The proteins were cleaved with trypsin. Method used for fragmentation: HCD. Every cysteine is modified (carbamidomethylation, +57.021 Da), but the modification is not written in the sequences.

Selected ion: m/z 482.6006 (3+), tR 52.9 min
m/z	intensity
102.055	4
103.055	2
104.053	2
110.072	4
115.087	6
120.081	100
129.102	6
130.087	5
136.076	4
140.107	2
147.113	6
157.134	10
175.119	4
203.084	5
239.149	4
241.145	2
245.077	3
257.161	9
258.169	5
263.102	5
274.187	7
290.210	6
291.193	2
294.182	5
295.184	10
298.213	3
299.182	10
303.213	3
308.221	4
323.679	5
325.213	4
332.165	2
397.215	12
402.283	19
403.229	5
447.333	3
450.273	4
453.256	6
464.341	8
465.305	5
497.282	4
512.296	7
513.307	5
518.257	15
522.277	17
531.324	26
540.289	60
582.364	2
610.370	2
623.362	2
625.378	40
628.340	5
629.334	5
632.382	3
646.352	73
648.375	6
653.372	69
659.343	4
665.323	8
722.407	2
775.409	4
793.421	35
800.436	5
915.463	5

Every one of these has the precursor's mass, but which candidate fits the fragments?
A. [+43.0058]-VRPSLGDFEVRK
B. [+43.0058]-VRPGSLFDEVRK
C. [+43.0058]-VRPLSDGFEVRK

B. Count the b and y ions that match: 9 for A, 14 for B and 6 for C.

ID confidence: 99%
Fragment ions:
mz,ion
102.055,immonium E
115.087,a1
120.081,immonium F
129.102,y1-H2O
130.087,y1-NH3
147.113,y1
245.077,int DE
257.161,y4-H2O²⁺
263.102,int FD
299.182,b2
303.213,y2
323.679,y5²⁺
397.215,y6²⁺
402.283,y3
453.256,b4
512.296,a5
522.277,b5-H2O
531.324,y4
540.289,b5
625.378,a6
628.340,y5-H2O
646.352,y5
653.372,b6
775.409,y6-H2O
793.421,y6
800.436,b7
915.463,b8